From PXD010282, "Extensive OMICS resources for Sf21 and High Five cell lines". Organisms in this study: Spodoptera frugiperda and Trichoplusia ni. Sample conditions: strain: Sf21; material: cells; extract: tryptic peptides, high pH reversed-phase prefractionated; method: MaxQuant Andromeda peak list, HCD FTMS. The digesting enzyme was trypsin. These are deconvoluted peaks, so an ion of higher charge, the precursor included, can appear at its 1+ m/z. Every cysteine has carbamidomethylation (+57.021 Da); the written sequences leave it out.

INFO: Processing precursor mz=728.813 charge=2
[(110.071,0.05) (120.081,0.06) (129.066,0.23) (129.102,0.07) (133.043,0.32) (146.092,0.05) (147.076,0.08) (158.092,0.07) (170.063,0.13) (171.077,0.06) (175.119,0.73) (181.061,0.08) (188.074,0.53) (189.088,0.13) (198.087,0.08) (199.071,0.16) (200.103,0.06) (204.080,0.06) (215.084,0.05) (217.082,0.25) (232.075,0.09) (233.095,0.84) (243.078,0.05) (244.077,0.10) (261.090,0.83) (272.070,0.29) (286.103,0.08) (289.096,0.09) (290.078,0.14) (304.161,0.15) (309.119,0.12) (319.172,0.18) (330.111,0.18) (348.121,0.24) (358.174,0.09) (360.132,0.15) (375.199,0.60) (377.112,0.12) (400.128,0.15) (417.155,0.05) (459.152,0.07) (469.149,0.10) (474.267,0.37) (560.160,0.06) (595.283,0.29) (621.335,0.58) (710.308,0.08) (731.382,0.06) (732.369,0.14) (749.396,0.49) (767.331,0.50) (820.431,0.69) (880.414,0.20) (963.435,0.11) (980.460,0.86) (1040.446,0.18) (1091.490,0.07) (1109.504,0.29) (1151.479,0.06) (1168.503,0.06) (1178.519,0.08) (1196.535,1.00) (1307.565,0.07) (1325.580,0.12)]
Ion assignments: 175.119 y1 +R | 304.161 y2 +E | 375.199 y3 +A | 474.267 y4 +V | 621.335 y5 +F | 749.396 y6 +Q | 820.431 y7 +A | 980.460 y8 +C | 1109.504 y9 +E | 1196.535 y10 +S | 1325.580 y11 +E | 261.090 b2 +ME | 348.121 b3 +S | 158.092 y1-NH3 | 358.174 y3-NH3 | 731.382 y6-H2O | 732.369 y6-NH3 | 963.435 y8-NH3 | 1091.490 y9-H2O | 1178.519 y10-H2O | 1307.565 y11-H2O | 243.078 b2-H2O | 330.111 b3-H2O | 459.152 b4-H2O | 233.095 a2 | 189.088 internal ES-CO | 199.071 internal ES-H2O | 200.103 internal AQ | 204.080 internal CA-CO | 217.082 internal ES | 232.075 internal CA | 272.070 internal EC-H2O | 290.078 internal EC | 360.132 internal CAQ | 377.112 internal SEC | 120.081 imm. F | 133.043 imm. C(cam)
Rank 1: MESECAQFVAER, 0.99
PTMs: only the fixed ones; Formula: C59H93N17O22S2; Share of listed intensity explained: 74%; Cleavages seen: 11 of 11; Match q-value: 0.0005; Observed mass: 1455.611 Da